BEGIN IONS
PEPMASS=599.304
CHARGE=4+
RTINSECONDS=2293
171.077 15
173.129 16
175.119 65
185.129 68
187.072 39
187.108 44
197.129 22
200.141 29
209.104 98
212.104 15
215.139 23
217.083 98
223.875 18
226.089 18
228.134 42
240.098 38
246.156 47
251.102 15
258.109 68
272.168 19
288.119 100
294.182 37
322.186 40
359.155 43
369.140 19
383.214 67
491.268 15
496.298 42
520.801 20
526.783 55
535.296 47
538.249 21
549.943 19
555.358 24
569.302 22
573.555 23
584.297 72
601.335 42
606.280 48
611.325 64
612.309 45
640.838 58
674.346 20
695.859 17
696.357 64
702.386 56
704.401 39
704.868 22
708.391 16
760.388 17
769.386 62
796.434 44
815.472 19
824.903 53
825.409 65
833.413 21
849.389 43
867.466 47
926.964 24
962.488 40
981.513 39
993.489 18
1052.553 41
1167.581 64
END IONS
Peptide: AITDAASVQEQLDANAK(+57.02)DIHAR (prob. 85%)
PTMs: carbamidomethylation on K17
Backbone bonds with an ion: 15 of 21
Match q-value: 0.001
Assignments:
175.119  y1
246.156  y2
383.214  y3
496.298  y4
611.325  y5
796.434  y6
867.466  y7
981.513  y8
491.268  y8++
1052.553  y9
526.783  y9++
1167.581  y10
584.297  y10++
640.838  y11++
704.868  y12++
769.386  y13++
833.413  y14++
185.129  b2
695.859  y12-H2O++
696.357  y12-NH3++
760.388  y13-H2O++
824.903  y14-NH3++
187.072  internal DA
187.108  internal SV
197.129  internal IT-H2O
200.141  internal VQ-CO
209.104  internal HA
215.139  internal IT
217.083  internal TD
228.134  internal VQ
240.098  internal QE-H2O
258.109  internal QE
288.119  internal TDA
322.186  internal IHA
359.155  internal TDAA
825.409  y14-NH3++ 13C

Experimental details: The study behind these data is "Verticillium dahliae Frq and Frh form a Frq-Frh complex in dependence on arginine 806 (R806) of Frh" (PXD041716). The sample comes from Verticillium dahliae JR2. Conditions of this sample: strain: JR2; material: mycelium; medium: simulated xylem medium (liquid); time: 2 days. Digested with trypsin. Recorded with HCD fragmentation (instrument: Q Exactive HF).